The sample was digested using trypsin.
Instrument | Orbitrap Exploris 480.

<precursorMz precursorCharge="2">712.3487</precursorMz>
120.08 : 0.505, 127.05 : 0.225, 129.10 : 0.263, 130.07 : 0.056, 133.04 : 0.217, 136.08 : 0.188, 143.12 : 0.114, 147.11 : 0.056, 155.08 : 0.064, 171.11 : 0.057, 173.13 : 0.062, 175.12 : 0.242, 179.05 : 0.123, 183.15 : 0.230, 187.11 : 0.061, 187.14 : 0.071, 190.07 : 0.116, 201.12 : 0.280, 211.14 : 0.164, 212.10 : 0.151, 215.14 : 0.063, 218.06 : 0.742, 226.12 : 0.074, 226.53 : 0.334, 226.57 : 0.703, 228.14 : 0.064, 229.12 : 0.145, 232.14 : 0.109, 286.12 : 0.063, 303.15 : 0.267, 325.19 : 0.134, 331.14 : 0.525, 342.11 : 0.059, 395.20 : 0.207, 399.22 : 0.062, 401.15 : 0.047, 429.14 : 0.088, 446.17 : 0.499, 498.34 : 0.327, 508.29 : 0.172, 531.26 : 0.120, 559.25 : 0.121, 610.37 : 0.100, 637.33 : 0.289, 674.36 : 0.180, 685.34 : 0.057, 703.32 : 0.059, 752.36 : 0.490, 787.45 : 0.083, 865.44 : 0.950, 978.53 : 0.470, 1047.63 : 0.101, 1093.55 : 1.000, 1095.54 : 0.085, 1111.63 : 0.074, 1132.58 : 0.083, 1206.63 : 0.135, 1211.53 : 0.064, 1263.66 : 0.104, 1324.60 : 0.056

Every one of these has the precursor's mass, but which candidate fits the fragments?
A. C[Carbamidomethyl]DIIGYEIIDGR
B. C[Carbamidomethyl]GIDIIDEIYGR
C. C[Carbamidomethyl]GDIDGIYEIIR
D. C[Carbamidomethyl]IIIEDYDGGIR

C[Carbamidomethyl]GIDIIDEIYGR (B). How many b and y ions match? 5 for A, 15 for B, 6 for C and 2 for D.

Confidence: 0.99
Annotation:
m/z 133.04: a1
m/z 136.08: imm Y
m/z 143.12: int. GI-CO
m/z 171.11: int. GI
m/z 175.12: y1
m/z 190.07: a2
m/z 201.12: int. ID-CO
m/z 218.06: b2
m/z 229.12: int. ID
m/z 232.14: y2
m/z 303.15: a3
m/z 331.14: b3
m/z 395.20: y3
m/z 399.22: int. GIDI
m/z 446.17: b4
m/z 508.29: y4
m/z 531.26: a5
m/z 559.25: b5
m/z 637.33: y5
m/z 752.36: y6
m/z 865.44: y7
m/z 978.53: y8
m/z 1093.55: y9
m/z 1206.63: y10
m/z 1263.66: y11